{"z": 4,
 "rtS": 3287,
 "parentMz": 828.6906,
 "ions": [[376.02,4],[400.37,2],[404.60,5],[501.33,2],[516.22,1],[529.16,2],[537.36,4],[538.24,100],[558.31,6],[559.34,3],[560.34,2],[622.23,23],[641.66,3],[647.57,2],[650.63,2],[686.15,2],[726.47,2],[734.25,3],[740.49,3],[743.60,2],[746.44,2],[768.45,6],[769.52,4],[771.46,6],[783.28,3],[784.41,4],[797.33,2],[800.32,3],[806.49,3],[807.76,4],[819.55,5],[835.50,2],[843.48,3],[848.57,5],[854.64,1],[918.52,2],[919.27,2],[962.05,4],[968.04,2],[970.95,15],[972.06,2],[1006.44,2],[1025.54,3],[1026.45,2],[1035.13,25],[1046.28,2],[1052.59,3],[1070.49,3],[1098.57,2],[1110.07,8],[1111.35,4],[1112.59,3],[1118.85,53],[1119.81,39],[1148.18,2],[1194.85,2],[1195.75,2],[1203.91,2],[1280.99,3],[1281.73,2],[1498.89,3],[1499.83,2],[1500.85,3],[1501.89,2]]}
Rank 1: [TMT6plex]-GLTGPIGPP[Oxidation]GPAGAPGDK[TMT6plex]GESGPSGPAGPTGAR - very weak, 25%; [TMT6plex]-GLTGPIGPPGPAGAP[Oxidation]GDK[TMT6plex]GESGPSGPAGPTGAR - very weak, 10%
Observed mass: 3310.733 Da
What each peak is, taking the likeliest candidate: 726.47 y(8), 783.28 y(9) +G, 400.37 b(2) +[TMT6plex]-GL, 768.45 b(6), 1006.44 y(12)-18

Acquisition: The sample comes from Homo sapiens. The digest was prepared with trypsin. The measurements used Orbitrap Fusion Lumos as the mass spectrometer and CID for fragmentation. Fragments were measured at unit resolution, so match them within 0.5 m/z.